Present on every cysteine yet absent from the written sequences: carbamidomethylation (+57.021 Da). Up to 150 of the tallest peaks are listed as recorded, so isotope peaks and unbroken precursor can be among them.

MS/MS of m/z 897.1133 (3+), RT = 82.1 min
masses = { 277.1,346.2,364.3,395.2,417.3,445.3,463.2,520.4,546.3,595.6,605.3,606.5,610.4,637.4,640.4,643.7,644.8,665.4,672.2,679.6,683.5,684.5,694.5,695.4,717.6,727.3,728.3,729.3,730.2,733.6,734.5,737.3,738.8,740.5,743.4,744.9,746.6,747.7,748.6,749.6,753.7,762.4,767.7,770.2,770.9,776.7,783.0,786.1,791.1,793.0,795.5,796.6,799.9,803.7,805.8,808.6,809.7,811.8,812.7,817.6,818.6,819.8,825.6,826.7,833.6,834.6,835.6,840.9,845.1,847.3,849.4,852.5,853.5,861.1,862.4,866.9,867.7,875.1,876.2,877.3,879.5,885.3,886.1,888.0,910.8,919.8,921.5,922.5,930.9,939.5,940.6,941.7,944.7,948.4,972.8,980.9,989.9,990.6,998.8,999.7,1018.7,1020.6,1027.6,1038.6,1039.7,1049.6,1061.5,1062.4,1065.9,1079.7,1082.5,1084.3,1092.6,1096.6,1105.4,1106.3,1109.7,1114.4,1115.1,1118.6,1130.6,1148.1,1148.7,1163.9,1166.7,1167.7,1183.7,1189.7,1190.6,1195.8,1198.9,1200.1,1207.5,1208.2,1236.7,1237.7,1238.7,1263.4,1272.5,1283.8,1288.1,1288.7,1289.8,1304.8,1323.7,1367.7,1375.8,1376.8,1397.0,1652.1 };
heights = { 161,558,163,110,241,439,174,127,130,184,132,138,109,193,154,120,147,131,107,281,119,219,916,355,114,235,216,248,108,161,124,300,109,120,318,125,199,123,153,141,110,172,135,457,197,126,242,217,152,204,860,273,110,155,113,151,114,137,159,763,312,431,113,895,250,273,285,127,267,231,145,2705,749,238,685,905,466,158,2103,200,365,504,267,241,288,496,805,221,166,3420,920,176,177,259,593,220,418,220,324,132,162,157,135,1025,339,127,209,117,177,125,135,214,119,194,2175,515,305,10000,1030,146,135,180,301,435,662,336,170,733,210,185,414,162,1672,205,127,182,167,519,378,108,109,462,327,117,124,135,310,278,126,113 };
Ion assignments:
346.2	b3-H2O+
445.3	b4-H2O+
694.5	y6+
695.4	y6+ isotope
795.5	y7+
796.6	y7+ isotope
826.7	b15++
834.6	y8-H2O+
852.5	y8+
853.5	y8+ isotope
866.9	b16-H2O++
876.2	b16++
921.5	y9-H2O+
939.5	y9+
940.6	y9+ isotope
972.8	y19++
998.8	b19++
1038.6	y10+
1084.3	b21++
1105.4	y21-H2O++
1109.7	y11+
1114.4	y21++
1163.9	y22++
1166.7	y12+
1167.7	y12+ isotope
1207.5	y23++
1272.5	b24++
1288.7	y24++
Hits:
1) LYSVPWGTYKQEAGAVSGTGNQTFK (confidence 99%)
Formula: C122H181N31O38; Monoisotopic mass: 2688.3184 Da; Precursor error: -0.1 ppm; Neutral mass: 2688.318 Da

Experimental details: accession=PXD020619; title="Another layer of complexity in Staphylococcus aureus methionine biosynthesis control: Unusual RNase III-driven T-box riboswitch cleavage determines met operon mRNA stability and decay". Origin (species): Staphylococcus aureus subsp. aureus str. Newman. Sample conditions: strain: Newman; material: cells; medium: chemically defined medium without methionine; treatment: methionine addition after methionine deprivation; dose: 10 mM methionine; time: 60 min after methionine addition; method: Orbitrap Elite, label-free. Protease for the digest: trypsin. Note that fragmentation was by CID. Fragment m/z values are accurate only to about 0.5.